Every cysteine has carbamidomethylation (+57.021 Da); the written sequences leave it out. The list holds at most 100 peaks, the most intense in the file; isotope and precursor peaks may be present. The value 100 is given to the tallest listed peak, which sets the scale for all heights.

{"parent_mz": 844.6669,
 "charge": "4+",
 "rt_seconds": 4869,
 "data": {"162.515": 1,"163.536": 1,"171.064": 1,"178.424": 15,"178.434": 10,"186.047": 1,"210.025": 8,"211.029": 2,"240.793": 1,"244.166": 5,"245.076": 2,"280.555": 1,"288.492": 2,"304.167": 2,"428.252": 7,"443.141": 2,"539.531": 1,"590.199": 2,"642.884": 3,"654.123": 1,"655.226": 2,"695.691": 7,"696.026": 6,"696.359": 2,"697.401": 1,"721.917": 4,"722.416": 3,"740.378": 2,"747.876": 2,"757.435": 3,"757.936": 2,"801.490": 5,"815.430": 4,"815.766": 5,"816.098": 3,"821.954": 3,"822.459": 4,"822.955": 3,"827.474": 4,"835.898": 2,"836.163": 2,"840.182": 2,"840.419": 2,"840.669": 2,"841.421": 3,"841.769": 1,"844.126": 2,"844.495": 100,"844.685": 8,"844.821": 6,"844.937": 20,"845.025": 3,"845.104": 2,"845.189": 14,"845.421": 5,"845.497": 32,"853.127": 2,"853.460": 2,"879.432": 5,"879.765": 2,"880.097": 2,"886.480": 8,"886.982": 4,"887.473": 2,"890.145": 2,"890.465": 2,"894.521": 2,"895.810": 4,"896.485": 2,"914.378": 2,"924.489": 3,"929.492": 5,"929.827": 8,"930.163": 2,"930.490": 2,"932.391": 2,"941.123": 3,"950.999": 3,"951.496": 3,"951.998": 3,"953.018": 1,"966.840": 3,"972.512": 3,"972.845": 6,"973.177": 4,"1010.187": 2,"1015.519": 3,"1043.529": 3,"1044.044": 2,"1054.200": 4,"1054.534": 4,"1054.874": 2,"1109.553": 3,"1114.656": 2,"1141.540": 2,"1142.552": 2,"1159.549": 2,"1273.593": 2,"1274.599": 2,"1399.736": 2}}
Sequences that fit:
1) ESDEETQIKVNW[Oxidation]EEEAASGLLTSLKDNVPK - likely
Peak labels:
y2: 244.166
y10: 1114.656
y12++: 642.884
y14++: 721.917
y15++: 757.435
y16++: 821.954
y17++: 886.480
y18++: 950.999
y22+++: 815.430
y23+++: 853.127
y24+++: 895.810
y25+++: 929.492
y26+++: 972.512
y27+++: 1015.519
b5: 590.199
b8: 932.391
b10: 1159.549
b11: 1273.593
y19-NH3++: 1043.529
b4-H2O: 443.141
b8-H2O: 914.378
b10-H2O: 1141.540
parent-NH3++++: 840.419
y14++ isotope: 722.416
y15++ isotope: 757.936
y22+++ isotope: 815.766
y22+++ 2nd isotope: 816.098
y16++ isotope: 822.459
y16++ 2nd isotope: 822.955
parent-NH3++++ isotope: 840.669
y23+++ isotope: 853.460
y17++ isotope: 886.982
y25+++ isotope: 929.827
y25+++ 2nd isotope: 930.163
y25+++ 3rd isotope: 930.490
y18++ isotope: 951.496
y18++ 2nd isotope: 951.998
y26+++ isotope: 972.845
y26+++ 2nd isotope: 973.177
b10-H2O isotope: 1142.552
b11 isotope: 1274.599

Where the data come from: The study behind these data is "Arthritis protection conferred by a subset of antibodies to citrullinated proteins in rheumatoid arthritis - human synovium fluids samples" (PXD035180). Taxonomy: Homo sapiens. Protease used: trypsin. Instrument and fragmentation method: Orbitrap Fusion Lumos, HCD.